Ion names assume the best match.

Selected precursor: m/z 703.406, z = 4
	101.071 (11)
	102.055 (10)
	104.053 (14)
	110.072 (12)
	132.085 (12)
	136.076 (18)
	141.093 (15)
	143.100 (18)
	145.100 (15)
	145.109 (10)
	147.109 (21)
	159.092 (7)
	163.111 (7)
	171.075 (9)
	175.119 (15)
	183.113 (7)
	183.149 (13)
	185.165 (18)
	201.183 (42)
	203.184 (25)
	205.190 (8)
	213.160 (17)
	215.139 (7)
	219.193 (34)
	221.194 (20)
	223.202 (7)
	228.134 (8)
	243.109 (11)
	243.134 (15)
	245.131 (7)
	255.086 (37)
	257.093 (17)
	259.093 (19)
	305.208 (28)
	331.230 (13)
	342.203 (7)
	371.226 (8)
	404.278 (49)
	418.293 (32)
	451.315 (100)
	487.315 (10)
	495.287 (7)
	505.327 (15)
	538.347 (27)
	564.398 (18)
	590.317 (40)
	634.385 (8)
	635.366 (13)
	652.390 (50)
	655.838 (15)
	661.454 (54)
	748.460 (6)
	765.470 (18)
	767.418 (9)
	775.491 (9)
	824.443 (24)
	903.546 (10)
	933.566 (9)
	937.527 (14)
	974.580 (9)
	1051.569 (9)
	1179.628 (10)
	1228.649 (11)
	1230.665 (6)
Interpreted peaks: [(451.315, "y1 +K[iTRAQ8plex]"), (564.398, "y2 +L"), (661.454, "y3 +P"), (331.230, "y3++"), (775.491, "y4 +N"), (933.566, "y6 +GT"), (404.278, "b1 +[iTRAQ8plex]-V"), (505.327, "b2 +T"), (652.390, "b3 +F"), (767.418, "b4 +N[Deamidated]"), (824.443, "b5 +G"), (937.527, "b6 +L"), (1051.569, "b7 +N"), (1179.628, "b8 +Q"), (487.315, "b2-H2O"), (634.385, "b3-H2O"), (342.203, "int. VIE"), (101.071, "Imm-Q"), (102.055, "Imm-E"), (104.053, "Imm-M")]
Top hit: [iTRAQ8plex]-VTFN[Deamidated]GLNQMIVIELGTNPLK[iTRAQ8plex] (high, 99%)
Mods: an iTRAQ 8-plex tag on the N-terminus, deamidation on N4 and an iTRAQ 8-plex tag on K20; Elemental formula: C113[13C]14H212N30[15N]2O36S; Theoretical neutral mass: 2809.5873 Da; Intensity explained: 39%; Backbone bonds with an ion: 13 of 19; Taxon: Homo sapiens; Neutral mass: 2809.595 Da; Residues whose order the peaks leave open: M9-L14, G15-T16

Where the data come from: Organism(s): Homo sapiens. Experimental condition: material: uterosacral ligament connective tissue. Digestion enzyme: trypsin. Measured on Q Exactive.